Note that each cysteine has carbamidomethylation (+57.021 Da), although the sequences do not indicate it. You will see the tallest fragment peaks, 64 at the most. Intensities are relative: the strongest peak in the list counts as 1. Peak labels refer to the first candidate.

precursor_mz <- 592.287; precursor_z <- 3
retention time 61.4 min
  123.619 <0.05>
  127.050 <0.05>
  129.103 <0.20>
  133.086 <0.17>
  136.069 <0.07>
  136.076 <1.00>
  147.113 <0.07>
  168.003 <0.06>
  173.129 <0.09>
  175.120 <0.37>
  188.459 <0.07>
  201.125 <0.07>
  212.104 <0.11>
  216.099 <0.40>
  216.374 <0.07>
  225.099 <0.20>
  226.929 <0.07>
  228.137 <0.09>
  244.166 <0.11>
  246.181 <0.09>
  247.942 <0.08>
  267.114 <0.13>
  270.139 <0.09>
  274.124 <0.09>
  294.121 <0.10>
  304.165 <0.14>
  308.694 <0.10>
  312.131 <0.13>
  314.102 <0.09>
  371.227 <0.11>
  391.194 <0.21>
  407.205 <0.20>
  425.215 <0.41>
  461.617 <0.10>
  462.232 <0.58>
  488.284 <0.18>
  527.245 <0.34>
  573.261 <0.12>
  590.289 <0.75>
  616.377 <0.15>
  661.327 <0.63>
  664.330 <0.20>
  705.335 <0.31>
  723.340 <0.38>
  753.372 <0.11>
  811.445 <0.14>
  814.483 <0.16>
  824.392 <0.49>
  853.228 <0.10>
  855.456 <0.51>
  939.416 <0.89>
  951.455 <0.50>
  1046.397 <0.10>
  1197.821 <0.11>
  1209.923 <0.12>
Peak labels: 175.120 [y1 +R]; 304.165 [y2 +E]; 391.194 [y3 +S]; 462.232 [y4 +A]; 590.289 [y5 +Q]; 661.327 [y6 +A]; 824.392 [y7 +Y]; 939.416 [y8 +D]; 225.099 [b2 +SH]; 312.131 [b3 +S]; 425.215 [b4 +L]; 723.340 [b7 +PNS]; 951.455 [b9 +LD]; 573.261 [y5-NH3]; 294.121 [b3-H2O]; 407.205 [b4-H2O]; 705.335 [b7-H2O]; 173.129 [int(SL-CO)]; 201.125 [int(SL)]; 212.104 [int(PN)]; 527.245 [int(PNSLD)]; 136.076 [imm(Y)]
Rank 1: SHSLPNSLDYAQASER, 99%
Modified residues: none | Bonds covered: 12 of 15 | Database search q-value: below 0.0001 | Organism: Mus musculus | Observed mass: 1773.839 Da | Residues whose order the peaks leave open: S1-H2, P5-S7

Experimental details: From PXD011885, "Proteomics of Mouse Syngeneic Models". Sampled organism(s): Mus musculus. Sample conditions: strain: RENCA; tumor type: renal cancer; extract: membrane-enriched fraction. Enzymatic digestion was performed using trypsin. How were the spectra acquired? On Q Exactive, using HCD.